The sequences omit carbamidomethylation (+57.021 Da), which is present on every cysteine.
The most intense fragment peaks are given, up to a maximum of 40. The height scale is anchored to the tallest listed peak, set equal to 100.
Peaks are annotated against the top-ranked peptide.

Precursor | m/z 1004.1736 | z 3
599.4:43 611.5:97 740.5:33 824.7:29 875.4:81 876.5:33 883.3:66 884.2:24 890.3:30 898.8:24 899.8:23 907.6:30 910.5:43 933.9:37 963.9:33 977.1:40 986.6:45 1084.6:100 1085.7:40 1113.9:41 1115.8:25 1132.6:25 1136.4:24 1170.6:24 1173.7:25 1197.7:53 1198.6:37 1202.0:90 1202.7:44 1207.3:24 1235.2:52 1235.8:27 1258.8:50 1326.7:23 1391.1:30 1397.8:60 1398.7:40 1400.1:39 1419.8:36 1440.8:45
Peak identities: 740.5 is y6; 910.5 is y8; 1084.6 is y10; 1197.7 is y11; 1326.7 is y12; 1440.8 is y13; 1113.9 is y20++; 1400.1 is y25++; 933.9 is y25+++; 599.4 is b5; 907.6 is b16++; 1136.4 is b21++; 898.8 is b16-H2O++ or y16++; 963.9 is b17++ or y17++; 1198.6 is y11 M+1
Ranked matches:
  IVEEKDATQAEKDINEISSGIFAFNNK (very likely)
Mods: none
Chemical formula: C131H208N34O47
Precursor mass error: +1.9 ppm
Intensity explained: 36%
Protein match: Bifunctional protein GlmU (glmU, Q99WA4)
Position in protein: 152-178

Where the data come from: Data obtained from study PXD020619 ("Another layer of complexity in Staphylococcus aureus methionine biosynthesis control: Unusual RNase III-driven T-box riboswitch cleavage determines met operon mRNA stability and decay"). The sample is from Staphylococcus aureus subsp. aureus str. Newman. Digestion protease: trypsin. For these spectra the fragmentation method was CID. Fragments were measured at unit resolution, so match them within 0.5 m/z.